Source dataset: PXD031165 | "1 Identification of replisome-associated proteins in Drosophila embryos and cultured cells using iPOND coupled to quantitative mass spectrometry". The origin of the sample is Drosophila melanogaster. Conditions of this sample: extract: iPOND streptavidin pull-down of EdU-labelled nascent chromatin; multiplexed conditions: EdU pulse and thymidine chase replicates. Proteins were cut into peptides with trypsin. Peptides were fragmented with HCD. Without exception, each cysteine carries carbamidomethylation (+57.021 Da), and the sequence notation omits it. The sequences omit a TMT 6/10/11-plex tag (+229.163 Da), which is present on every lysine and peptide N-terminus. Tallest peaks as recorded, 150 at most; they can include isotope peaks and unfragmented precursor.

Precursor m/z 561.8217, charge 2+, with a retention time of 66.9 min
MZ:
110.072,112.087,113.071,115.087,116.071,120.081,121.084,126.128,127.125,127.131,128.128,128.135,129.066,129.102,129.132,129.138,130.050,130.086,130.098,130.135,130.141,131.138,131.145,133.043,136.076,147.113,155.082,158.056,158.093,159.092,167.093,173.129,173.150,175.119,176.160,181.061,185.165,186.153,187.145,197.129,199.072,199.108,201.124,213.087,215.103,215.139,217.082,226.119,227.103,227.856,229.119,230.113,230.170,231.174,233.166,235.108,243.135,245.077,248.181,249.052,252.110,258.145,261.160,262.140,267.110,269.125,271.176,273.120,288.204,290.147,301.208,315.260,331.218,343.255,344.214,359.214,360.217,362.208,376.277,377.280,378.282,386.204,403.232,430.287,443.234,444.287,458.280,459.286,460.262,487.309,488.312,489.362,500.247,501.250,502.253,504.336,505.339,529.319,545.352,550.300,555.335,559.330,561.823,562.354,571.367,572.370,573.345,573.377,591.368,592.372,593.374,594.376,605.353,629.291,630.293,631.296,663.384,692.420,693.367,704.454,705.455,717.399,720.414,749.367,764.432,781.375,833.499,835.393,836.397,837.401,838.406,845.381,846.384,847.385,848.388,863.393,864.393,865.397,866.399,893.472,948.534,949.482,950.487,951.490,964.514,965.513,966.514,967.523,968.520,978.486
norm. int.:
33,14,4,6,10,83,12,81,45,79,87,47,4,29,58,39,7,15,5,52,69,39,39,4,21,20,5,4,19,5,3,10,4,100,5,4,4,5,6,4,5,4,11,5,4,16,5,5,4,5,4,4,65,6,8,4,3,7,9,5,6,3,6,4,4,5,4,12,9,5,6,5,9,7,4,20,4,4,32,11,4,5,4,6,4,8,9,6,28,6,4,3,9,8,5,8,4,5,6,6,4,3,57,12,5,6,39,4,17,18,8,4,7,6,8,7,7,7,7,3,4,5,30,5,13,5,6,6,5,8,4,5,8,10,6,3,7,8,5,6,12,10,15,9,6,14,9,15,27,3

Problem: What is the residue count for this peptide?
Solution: 7 residues in total.

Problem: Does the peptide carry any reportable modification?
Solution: No, there is none to report.

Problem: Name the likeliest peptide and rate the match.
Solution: ETLFLDR, probability 0.99

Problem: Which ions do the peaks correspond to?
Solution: 112.087 Imm-R-17, 120.081 Imm-F, 121.084 Imm-F 13C, 126.128 reporter, 127.125 reporter, 127.131 reporter, 128.128 reporter, 128.135 reporter, 129.132 reporter, 129.138 reporter, 130.135 reporter, 130.141 reporter, 131.138 reporter, 131.145 reporter, 158.093 y1-17, 175.119 y1, 230.170 cleaved tag, 231.174 cleaved tag 13C, 273.120 y2-17, 290.147 y2, 331.218 a1, 359.214 b1, 360.217 b1 13C, 362.208 internal-TLF, 386.204 y3-17, 403.232 y3, 460.262 b2, 545.352 a3, 550.300 y4, 555.335 b3-18, 561.823 prec^2, 573.345 b3, 663.384 y5, 692.420 a4, 720.414 b4, 764.432 y6, 833.499 b5, 948.534 b6

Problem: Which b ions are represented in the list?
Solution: b1, b2, b3, b4, b5 and b6.

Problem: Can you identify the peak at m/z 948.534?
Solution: It is b6 at m/z 948.534: the first 6 residues (ETLFLD), charge 1+.

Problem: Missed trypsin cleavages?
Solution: None.